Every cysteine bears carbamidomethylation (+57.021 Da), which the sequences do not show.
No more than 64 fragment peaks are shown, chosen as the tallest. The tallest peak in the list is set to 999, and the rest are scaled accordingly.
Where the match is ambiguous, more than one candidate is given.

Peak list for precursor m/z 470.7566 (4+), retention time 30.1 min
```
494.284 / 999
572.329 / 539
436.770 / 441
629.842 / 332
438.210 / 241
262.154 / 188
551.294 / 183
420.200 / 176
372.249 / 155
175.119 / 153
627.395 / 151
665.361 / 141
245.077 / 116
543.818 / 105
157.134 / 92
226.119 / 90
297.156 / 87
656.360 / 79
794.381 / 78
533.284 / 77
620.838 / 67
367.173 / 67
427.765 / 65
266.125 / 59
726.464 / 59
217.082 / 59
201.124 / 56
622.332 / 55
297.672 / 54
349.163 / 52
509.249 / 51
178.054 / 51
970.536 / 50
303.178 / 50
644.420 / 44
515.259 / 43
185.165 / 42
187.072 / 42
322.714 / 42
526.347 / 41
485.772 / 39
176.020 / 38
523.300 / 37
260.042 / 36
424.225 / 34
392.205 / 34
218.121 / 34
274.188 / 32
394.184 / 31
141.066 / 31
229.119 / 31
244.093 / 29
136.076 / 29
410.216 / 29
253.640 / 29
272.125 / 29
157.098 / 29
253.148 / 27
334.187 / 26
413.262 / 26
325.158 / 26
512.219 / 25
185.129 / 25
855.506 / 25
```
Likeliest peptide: AGHTAIADGVDEVTLRVR
Confidence: 0.99
PTMs: none
Chemical formula: C79H134N26O27
Calculated mass: 1878.9912 Da
Precursor error: +3.3 ppm
Matched intensity: 83%
Cleavages seen: 13 of 17
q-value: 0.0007
Protein: Amidohydrolase (NITINOP_2052, A0A0S4KUP1)
Measured neutral mass: 1878.997 Da
Fragment annotation: y1 +R (175.119), y2 +V (274.188), y5 +TLR (644.420), y5++ (322.714), y6++ +V (372.249), y7++ +E (436.770), y8++ +D (494.284), y9++ +V (543.818), y10++ +G (572.329), y11++ +D (629.842), y12++ +A (665.361), b3 +AGH (266.125), b4 +T (367.173), b5 +A (438.210), b6 +I (551.294), b7 +A (622.332), b9 +DG (794.381), y3-NH3 (413.262), y4-NH3 (526.347), y5-NH3 (627.395), y6-NH3 (726.464), y7-NH3 (855.506), y7-H2O++ (427.765), y8-NH3 (970.536), y8-NH3++ (485.772), y11-H2O++ (620.838), y12-H2O++ (656.360), b4-H2O (349.163), b5-H2O (420.200), b6-H2O (533.284), a5 (410.216), a6 (523.300), internal-GV (157.098), internal-AI-CO (157.134), internal-AI (185.129), internal-AD (187.072), internal-VT (201.124), internal-DE-CO (217.082), internal-EV (229.119), internal-ADG (244.093), internal-DE (245.077), internal-DGV (272.125)

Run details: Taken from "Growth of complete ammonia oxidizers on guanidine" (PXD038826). Sampled organism(s): Candidatus Nitrospira inopinata. Proteolysis was carried out with trypsin. Instrument = Q Exactive HF; fragmentation = HCD.